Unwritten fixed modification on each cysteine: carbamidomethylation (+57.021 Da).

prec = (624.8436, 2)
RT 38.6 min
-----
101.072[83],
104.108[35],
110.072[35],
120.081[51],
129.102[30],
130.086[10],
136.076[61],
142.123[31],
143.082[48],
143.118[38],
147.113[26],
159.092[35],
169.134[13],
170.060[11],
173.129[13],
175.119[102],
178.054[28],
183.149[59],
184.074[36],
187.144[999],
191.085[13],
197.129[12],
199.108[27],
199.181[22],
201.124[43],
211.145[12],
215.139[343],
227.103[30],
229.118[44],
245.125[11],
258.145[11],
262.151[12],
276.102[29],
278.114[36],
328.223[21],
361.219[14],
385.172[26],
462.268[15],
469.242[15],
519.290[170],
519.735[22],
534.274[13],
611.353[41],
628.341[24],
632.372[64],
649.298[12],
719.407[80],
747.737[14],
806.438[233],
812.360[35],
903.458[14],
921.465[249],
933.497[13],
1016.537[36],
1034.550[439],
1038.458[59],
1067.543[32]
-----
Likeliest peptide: TILDSSLGTVSR (high, 99%)
Mods: none
Chemical formula: C52H93N15O20
Intensity explained: 73%
Backbone bonds with an ion: 10 of 11
Residues the ladder does not order: T1-I2
Matched peaks: 173.129 int(SL-CO); 175.119 y1; 187.144 a2; 197.129 b2-H2O; 201.124 int(SL); 215.139 b2; 229.118 int(LD); 245.125 y2-NH3; 258.145 int(SLG); 262.151 y2; 328.223 b3; 361.219 y3; 462.268 y4; 519.290 y5; 632.372 y6; 719.407 y7; 806.438 y8; 903.458 y9-H2O; 921.465 y9; 1016.537 y10-H2O; 1034.550 y10

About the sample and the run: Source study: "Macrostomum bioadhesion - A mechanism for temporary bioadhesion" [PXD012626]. The sample analysed here came from Macrostomum lignano. Conditions of this sample: strain: DV1; material: tail tissue; extract: deglycosylated. Enzyme: trypsin. The peptide ions were fragmented by HCD; the mass spectrometer was Q Exactive.